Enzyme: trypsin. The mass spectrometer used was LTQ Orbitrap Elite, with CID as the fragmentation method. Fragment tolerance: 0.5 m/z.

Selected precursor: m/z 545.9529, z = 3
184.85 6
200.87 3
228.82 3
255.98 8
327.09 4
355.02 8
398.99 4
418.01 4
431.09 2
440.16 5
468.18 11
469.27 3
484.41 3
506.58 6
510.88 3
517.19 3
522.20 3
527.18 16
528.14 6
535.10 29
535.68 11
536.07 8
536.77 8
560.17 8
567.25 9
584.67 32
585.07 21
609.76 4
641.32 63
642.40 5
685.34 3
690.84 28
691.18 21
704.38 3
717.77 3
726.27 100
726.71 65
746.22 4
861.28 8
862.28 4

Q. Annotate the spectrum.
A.
184.85	b2
255.98	b3
327.09	a4
355.02	b4
418.01	y3
468.18	b5
469.27	b5 iso1
506.58	y8^2
517.19	y4
535.10	y9^2
560.17	b11^2
567.25	b6
584.67	y10^2
609.76	b12^2
641.32	y11^2
690.84	y12^2
726.27	y13^2

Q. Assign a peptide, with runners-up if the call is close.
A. ALAVLVGDHDQVENR
Probability correct: 0.99